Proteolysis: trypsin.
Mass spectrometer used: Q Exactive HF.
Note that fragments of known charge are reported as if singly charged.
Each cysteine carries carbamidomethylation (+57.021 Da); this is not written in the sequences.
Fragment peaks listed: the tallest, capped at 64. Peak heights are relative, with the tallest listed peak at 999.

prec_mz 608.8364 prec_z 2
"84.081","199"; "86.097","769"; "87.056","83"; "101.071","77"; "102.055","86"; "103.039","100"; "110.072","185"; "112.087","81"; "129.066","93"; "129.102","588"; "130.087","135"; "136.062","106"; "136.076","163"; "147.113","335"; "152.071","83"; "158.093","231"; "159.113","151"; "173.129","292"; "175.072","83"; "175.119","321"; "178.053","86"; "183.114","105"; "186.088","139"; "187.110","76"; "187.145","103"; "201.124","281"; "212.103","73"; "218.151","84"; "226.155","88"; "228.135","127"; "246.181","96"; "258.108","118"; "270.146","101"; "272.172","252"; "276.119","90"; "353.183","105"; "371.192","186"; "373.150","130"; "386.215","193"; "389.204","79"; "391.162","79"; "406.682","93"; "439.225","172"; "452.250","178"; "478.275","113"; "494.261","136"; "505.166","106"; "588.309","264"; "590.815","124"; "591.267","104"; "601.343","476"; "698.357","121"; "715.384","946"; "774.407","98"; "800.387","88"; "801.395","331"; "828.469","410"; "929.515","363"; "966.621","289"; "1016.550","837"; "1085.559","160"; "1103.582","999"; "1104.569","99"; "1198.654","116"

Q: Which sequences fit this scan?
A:
- ISSTLNSKNPR: 99%

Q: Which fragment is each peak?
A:
84.081: immonium K-NH3
86.097: immonium L/I
87.056: immonium N
112.087: immonium R-NH3
158.093: y1-NH3
173.129: a2
175.072: internal SS
175.119: y1
183.114: b2-H2O
201.124: b2
212.103: internal NP
228.135: internal LN
258.108: internal SST-H2O
270.146: b3-H2O
272.172: y2
276.119: internal SST
371.192: b4-H2O
386.215: y3
389.204: b4
601.343: y5
698.357: y6-NH3
715.384: y6
828.469: y7
929.515: y8
1016.550: y9
1103.582: y10

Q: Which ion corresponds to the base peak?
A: Ion: y10. m/z: 1103.582. Corresponds to the last 10 residues (SSTLNSKNPR), charge 1+.

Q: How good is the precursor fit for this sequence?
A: Against the calculated m/z of 608.8359, the error is +0.9 ppm.

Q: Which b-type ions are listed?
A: b2 and b4.

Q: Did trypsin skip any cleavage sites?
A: 1, on the C-terminal side of K8.